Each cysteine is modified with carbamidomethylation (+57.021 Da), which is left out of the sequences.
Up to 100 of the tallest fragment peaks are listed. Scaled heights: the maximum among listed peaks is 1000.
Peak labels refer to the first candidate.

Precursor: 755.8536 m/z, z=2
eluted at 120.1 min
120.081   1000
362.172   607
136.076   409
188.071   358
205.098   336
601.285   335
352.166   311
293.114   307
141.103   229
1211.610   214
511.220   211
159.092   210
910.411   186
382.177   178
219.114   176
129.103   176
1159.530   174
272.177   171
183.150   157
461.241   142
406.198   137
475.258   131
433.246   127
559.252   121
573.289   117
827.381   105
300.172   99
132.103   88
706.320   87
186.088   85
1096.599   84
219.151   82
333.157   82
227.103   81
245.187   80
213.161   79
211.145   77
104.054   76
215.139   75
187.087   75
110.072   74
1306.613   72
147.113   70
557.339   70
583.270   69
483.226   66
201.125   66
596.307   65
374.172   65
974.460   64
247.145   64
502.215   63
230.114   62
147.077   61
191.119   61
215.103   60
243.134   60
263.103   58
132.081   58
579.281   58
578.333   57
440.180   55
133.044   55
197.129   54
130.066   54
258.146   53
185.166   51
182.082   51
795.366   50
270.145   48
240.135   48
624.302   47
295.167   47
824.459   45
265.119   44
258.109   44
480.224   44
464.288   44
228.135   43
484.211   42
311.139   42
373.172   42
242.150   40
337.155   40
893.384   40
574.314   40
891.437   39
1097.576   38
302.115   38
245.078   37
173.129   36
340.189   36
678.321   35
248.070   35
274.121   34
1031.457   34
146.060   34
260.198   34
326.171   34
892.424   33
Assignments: 205.10 is y1, 352.17 is y2, 480.22 is y3, 910.41 is y7, 258.15 is b2, 373.17 is b3, 502.22 is b4, 601.29 is b5, 827.38 is b7, 1159.53 is b10, 187.09 is y1-H2O, 893.38 is y7-NH3, 240.14 is b2-H2O, 583.27 is b5-H2O, 573.29 is a5, 326.17 is int(EVP), 333.16 is int(FGQ), 374.17 is int(PEF), 559.25 is int(PEFGQ), 706.32 is int(PEFGQF), 120.08 is Imm-F, 159.09 is Imm-W
Putative peptide: KEDEVPEFGQFW, probability 99%
PTMs: none
Theoretical neutral mass: 1509.6776 Da
Error: +9.9 ppm
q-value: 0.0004
From protein: ATP synthase subunit b (NEMVEDRAFT_v1g203782, A7RXX3)
Protein positions: 41-52
Taxon: Nematostella vectensis
Neutral mass: 1509.693 Da
Peptide ends: one end was not made by the enzyme
Stretches of unproven order: K1-E2, P6-E7, F8-G9

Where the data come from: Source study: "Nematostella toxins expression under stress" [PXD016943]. Material from Nematostella vectensis was analysed. Sample details: material: whole polyps (3 females pooled); strain: North Carolina population; treatment: control (20 °C, normal conditions). The proteins underwent trypsin digestion. Data were collected with HCD fragmentation on Q Exactive.